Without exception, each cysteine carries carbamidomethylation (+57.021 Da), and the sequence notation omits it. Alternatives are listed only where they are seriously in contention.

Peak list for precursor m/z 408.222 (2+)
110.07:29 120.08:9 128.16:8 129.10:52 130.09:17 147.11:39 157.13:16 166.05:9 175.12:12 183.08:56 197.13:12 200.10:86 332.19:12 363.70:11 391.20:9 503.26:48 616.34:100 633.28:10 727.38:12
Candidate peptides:
1) AQLGNGQK (highly likely, 95%)
Modifications: none
Formula: C33H58N12O12
Bond coverage: 4 of 7
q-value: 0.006
From protein: Glucose-6-phosphatase 3 (G6PC3, Q9BUM1)
Protein positions: 276-283
Taxon: Homo sapiens
Neutral mass: 814.429 Da
Ion assignments: 616.34 [y6]; 200.10 [b2]; 183.08 [b2-17]; 129.10 [y1-18]; 503.26 [y5]; 147.11 [y1]; 130.09 [y1-17]; 332.19 [y3]; 727.38 [y7-17]

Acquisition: Sampled organism(s): Homo sapiens. Cells lysed in NP40 buffer; anti-vimentin immunoprecipitation on Protein G Dynabeads; eluted in SDT buffer; LC-MS/MS on Q Exactive HF. Sample conditions: material: cell lysate; extract: anti-vimentin immunoprecipitation. Enzyme: trypsin. Instrument used: Q Exactive HF. Fragmentation used: HCD.